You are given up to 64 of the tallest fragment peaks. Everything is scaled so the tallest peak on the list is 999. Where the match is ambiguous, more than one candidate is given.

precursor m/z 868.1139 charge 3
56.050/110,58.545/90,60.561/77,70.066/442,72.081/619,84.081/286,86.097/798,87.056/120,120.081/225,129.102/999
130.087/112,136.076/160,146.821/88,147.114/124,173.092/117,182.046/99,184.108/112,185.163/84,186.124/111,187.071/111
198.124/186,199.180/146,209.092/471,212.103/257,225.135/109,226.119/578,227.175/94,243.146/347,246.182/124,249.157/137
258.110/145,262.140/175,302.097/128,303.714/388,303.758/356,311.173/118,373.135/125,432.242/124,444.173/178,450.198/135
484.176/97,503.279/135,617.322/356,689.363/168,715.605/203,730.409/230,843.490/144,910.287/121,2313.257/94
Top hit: NKPTFTPNVDM(ox)GDNVIIINAGEVK (90%)
Modifications: oxidation on M11
Calculated mass: 2601.3109 Da
Mass error: +3.5 ppm
Share of listed intensity explained: 65%
Bonds covered: 9 of 23
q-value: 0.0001
Species: Fructobacillus tropaeoli
Residues the ladder does not order: N1-K2, P3-T6, P7-I16, G21-E22
Matched peaks: {"129.102": "y1-H2O", "86.097": "immonium L/I", "72.081": "immonium V", "226.119": "b2-NH3", "70.066": "immonium P", "617.322": "y6", "243.146": "b2", "84.081": "immonium K-NH3", "212.103": "internal PN", "730.409": "y7", "120.081": "immonium F", "689.363": "b6", "199.180": "internal II-CO", "258.110": "internal AGE", "843.490": "y8", "503.279": "y5", "246.182": "y2", "147.114": "y1", "432.242": "y4", "87.056": "a1", "311.173": "internal PNV", "184.108": "internal PN-CO", "130.087": "y1-NH3", "187.071": "internal GE", "225.135": "b2-H2O", "227.175": "internal II"}

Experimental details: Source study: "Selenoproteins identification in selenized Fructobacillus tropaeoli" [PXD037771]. Organism(s): Fructobacillus tropaeoli. Experimental condition: strain: CRL 2034; material: cell-free extract; medium: MRSf; time: 24 h growth; extract: size-exclusion chromatography selenium peak fraction, trypsin digest. The digestion used trypsin. Fragmentation by HCD; spectra measured on Q Exactive HF.